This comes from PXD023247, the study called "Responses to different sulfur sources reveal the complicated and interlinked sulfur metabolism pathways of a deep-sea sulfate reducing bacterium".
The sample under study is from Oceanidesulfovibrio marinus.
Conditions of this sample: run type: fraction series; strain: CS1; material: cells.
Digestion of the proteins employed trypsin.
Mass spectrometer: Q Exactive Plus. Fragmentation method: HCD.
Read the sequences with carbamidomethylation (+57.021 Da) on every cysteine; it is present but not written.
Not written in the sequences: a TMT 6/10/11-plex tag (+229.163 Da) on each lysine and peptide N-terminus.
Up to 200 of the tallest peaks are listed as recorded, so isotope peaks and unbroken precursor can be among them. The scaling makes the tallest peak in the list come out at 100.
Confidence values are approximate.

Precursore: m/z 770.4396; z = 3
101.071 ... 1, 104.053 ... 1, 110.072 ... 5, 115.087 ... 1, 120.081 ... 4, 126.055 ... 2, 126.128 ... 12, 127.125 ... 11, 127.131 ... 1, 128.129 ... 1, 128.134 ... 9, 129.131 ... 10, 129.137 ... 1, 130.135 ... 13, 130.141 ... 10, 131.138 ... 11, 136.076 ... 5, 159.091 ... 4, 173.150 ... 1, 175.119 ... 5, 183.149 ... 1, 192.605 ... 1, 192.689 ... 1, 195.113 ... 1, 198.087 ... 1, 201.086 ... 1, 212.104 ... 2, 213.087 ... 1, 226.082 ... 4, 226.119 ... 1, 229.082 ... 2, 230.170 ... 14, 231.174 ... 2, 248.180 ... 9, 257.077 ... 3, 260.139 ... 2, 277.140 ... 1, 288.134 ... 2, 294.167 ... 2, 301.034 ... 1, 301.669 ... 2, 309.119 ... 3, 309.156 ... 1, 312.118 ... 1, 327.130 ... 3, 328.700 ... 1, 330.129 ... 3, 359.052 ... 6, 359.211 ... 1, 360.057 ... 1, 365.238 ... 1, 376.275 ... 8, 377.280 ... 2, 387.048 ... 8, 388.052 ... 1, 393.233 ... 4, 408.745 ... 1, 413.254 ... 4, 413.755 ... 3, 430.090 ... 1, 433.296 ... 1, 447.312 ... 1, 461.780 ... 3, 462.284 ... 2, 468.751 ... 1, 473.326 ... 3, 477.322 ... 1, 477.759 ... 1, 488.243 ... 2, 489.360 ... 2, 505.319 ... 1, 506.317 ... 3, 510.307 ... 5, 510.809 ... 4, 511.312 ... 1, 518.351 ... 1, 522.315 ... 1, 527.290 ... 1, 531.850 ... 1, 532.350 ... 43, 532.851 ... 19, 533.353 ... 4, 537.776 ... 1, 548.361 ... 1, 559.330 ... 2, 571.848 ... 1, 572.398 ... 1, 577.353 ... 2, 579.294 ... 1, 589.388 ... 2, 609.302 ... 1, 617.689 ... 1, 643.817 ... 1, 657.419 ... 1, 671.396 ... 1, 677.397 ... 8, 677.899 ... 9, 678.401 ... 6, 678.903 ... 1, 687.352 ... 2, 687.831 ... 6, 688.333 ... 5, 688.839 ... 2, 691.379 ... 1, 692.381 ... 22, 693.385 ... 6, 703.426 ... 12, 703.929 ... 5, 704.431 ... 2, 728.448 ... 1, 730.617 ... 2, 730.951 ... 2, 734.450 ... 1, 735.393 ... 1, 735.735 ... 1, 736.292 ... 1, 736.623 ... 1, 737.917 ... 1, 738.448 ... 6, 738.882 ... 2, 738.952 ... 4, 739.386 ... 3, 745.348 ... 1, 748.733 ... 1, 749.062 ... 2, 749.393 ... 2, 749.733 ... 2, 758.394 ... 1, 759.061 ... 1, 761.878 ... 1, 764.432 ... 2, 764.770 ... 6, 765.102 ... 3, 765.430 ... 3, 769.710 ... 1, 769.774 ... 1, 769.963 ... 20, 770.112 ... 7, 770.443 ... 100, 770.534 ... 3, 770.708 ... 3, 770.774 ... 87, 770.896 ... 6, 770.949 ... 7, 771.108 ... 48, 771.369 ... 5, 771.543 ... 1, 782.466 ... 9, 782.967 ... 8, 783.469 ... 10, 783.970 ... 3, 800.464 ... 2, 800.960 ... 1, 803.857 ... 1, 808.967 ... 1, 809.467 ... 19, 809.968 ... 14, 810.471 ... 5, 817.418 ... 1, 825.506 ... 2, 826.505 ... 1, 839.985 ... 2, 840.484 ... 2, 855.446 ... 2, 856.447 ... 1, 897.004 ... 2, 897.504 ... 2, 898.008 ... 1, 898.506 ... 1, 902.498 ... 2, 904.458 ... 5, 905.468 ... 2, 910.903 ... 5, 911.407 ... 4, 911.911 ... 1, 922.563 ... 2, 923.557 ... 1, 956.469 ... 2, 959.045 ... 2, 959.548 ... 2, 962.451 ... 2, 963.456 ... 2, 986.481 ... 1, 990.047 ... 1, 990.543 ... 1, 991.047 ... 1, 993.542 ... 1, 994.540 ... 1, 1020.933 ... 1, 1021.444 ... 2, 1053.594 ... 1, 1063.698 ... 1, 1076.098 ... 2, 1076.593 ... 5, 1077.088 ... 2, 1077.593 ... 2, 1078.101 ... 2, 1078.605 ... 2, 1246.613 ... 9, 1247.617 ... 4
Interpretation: YLADPDVQDHRPIALK
Chance of being right: 0.99
Mods: only the fixed ones | Molecular formula: C99[13C]8H171N25[15N]2O29 | Calculated monoisotopic mass: 2308.2945 Da | Precursor mass error: +1.1 ppm | Intensity explained: 59% | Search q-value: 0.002
Ion assignments:
y1	376.275
y2	489.360
y7	1063.698
y7++	532.350
y10++	703.426
y12++	809.467
y14++	902.498
y15++	959.045
b1	393.233
b2	506.317
b3	577.353
b4	692.381
b6	904.458
b9	1246.613
y12-H2O++	800.464
b11-NH3++	761.878
a1	365.238
precursor-H2O+++	764.432
precursor+++	770.443
internal-DP	213.087
internal-HR	294.167
imm Q	101.071
imm H	110.072
imm Y	136.076
tag ion	230.170
reporter	126.128
reporter	127.125
reporter	127.131
reporter	128.129
reporter	128.134
reporter	129.131
reporter	129.137
reporter	130.135
reporter	130.141
reporter	131.138
tag ion 13C	231.174
y1 13C	377.280
y7++ 13C	532.851
y7++ 13C2	533.353
b4 13C	693.385
y10++ 13C	703.929
y10++ 13C2	704.431
precursor+++ 13C	770.774
precursor+++ 13C2	771.108
y12-H2O++ 13C	800.960
y12++ 13C	809.968
y12++ 13C2	810.471
b6 13C	905.468
y15++ 13C	959.548
b9 13C	1247.617